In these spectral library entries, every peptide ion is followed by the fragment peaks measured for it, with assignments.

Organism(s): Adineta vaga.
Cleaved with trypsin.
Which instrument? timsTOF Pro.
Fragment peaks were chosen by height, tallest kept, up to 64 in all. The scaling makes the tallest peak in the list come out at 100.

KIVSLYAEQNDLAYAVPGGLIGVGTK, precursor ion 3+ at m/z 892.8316
258.11=2 (internal EQ)|282.18=3|325.19=4 (internal AVPG)|341.25=3 (b3)|363.21=3
364.19=2 (internal SLY)|374.21=3|430.28=3|449.77=12 (y10++)|452.18=2
461.27=10 (y5)|486.30=4|495.28=3|496.30=2|513.38=3 (a5)
527.77=2|541.37=8 (b5)|568.34=3|574.36=4 (y6)|594.36=4
623.82=2|623.83=3|631.32=10 (b11++)|657.82=3|657.85=8
658.31=2|658.33=2|658.84=3|671.31=3|673.87=3
676.44=2|687.87=10 (b12++)|692.85=2|705.84=2|706.37=20
709.39=8|714.88=4|715.37=4|721.28=3|723.38=12 (b13++)
739.88=3|744.46=4 (y8)|748.38=3|759.40=4|763.92=3
770.45=3|775.47=4 (b7)|776.48=3|801.49=10 (y9)|804.92=9 (b14++)
831.43=3 (b15-H2O++)|831.93=5 (b15-H2O++ 13C)|840.44=7 (b15++)|880.49=3|880.53=5 (y10-H2O)
894.46=19|895.02=4|898.53=100 (y10)|904.51=6 (b8)|987.55=3
997.61=12 (y11)|1033.57=3|1068.64=6 (y12)|1261.64=4 (b11)
Match confidence: high